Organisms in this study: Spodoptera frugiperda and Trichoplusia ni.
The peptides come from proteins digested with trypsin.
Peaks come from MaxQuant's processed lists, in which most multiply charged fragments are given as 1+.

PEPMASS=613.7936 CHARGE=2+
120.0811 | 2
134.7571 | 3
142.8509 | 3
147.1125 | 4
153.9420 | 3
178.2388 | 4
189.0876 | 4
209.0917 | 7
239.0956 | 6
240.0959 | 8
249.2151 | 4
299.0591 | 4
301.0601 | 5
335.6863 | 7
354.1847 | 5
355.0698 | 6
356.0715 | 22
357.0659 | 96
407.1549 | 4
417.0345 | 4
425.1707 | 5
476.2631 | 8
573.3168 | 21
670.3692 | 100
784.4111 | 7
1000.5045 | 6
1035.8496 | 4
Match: EPDTNPPPGFR
How sure: almost certain
Calculated mass: 1225.5728 Da; Precursor mass error: -0.1 ppm; Source protein: LOW QUALITY PROTEIN: nuclear pore complex protein Nup205 (LOC113493667, A0A7E5VGK5); Location: 781-791; Taxon: Trichoplusia ni; Observed mass: 1225.573 Da; Residues the ladder does not order: E1-T4, P8-R11
Annotation: 120.0811 [immonium F] | 209.0917 [b2-18] | 335.6863 [y6^2+] | 425.1707 [b4-18] | 476.2631 [y4] | 573.3168 [y5] | 670.3692 [y6] | 784.4111 [y7]